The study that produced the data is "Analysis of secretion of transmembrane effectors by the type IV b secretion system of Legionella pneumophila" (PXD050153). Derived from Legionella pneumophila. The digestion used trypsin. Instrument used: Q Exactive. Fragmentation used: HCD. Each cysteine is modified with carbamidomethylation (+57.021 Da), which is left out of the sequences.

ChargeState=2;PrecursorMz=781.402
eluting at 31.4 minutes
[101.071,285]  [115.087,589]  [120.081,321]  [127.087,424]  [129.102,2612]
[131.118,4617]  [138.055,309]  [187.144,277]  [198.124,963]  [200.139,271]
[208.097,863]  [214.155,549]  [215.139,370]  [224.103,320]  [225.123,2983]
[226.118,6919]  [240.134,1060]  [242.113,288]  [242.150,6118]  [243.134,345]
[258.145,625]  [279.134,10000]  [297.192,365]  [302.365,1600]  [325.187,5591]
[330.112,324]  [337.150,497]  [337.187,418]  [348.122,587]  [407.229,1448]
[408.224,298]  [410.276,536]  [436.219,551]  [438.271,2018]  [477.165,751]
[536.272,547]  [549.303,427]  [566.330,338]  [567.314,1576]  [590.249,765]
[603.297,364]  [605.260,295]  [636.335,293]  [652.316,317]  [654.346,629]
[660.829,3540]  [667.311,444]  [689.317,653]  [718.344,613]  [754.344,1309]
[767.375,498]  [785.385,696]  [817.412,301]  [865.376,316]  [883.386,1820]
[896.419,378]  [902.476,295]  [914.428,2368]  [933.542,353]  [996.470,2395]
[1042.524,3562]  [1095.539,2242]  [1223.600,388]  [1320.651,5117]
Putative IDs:
* LQPQVIESMEKPY: 99%
Molecular formula: C70H112N16O22S
Matched intensity: 71%
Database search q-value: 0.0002
Measured neutral mass: 1560.789 Da
Peptide ends: one end was not made by the enzyme
Residues whose order the peaks leave open: L1-Q2, P12-Y13
Peak labels: 279.13 -> y2, 226.12 -> internal QP, 242.15 -> b2, 325.19 -> internal PQV, 1320.65 -> y11, 660.83 -> y11^2, 225.12 -> b2-17, 996.47 -> y8, 1095.54 -> y9, 438.27 -> internal PQVI, 883.39 -> y7, 567.31 -> internal PQVIE, 407.23 -> y3, 754.34 -> y6, 240.13 -> internal EK-18, 198.12 -> internal QP-28, 477.17 -> internal ESME, 654.35 -> internal PQVIES, 258.15 -> internal EK, 348.12 -> internal ESM, 214.16 -> a2, 536.27 -> y4, 667.31 -> y5, 549.30 -> b5-17, 1223.60 -> y10, 215.14 -> internal IE-28, 603.30 -> y10-18^2, 243.13 -> internal IE, 566.33 -> b5, 330.11 -> internal ESM-18, 652.32 -> y11-17^2, 865.38 -> y7-18, 101.07 -> imm. Q